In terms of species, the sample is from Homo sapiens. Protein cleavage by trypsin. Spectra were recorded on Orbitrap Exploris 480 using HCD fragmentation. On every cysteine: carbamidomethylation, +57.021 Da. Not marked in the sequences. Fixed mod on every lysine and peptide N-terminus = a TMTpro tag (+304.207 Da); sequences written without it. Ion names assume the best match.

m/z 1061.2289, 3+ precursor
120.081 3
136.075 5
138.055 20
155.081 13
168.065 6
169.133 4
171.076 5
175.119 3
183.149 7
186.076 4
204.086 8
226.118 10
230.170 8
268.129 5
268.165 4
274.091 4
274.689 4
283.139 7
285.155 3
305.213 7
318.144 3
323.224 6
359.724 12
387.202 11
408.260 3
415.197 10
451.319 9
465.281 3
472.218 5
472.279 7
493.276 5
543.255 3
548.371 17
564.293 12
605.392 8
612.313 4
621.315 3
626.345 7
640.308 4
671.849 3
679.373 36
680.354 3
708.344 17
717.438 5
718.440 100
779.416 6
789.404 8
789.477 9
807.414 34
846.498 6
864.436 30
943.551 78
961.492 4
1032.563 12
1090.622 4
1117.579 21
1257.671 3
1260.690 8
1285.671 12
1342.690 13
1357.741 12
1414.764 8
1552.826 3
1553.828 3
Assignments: 718.440 is y4 | 943.551 is y7 | 679.373 is y11^2+ | 807.414 is b6 | 864.436 is b7 | 1117.579 is b10 | 548.371 is y2 | 708.344 is b5 | 155.081 is int GP | 1342.690 is b13 | 1357.741 is y11 | 1285.671 is b12 | 359.724 is y4^2+ | 564.293 is b3 | 226.118 is int GPA | 415.197 is int PP[Oxidation]GF | 789.477 is y5 | 451.319 is y1 | 789.404 is b6-H2O | 1260.690 is y10 | 1414.764 is y12 | 605.392 is y3 | 472.279 is y7^2+ | 305.213 is intact tag | 283.139 is int GPAG | 779.416 is a6 | 846.498 is y6 | 268.129 is int GPP[Oxidation] | 472.218 is int P[Oxidation]GFPG | 493.276 is int PAGPIG | 171.076 is int P[Oxidation]G | 961.492 is b8 | 274.689 is y2^2+ | 268.165 is int GPI | 1090.622 is y8 | 543.255 is int P[Oxidation]GFPGA | 680.354 is a5 | 1553.828 is b15 isotope | 318.144 is int P[Oxidation]GF | 1552.826 is b15 | 1257.671 is a12 | 120.081 is immonium F | 621.315 is b4
Assignment: GSDGSVGPVGPAGPIGSAGPP[Oxidation]GFPGAP[Oxidation]GPK
Reliability: likely, 75%
Lower-ranked matches: another sequence or form, long shot, 25%
Precursor neutral mass: 3180.665 Da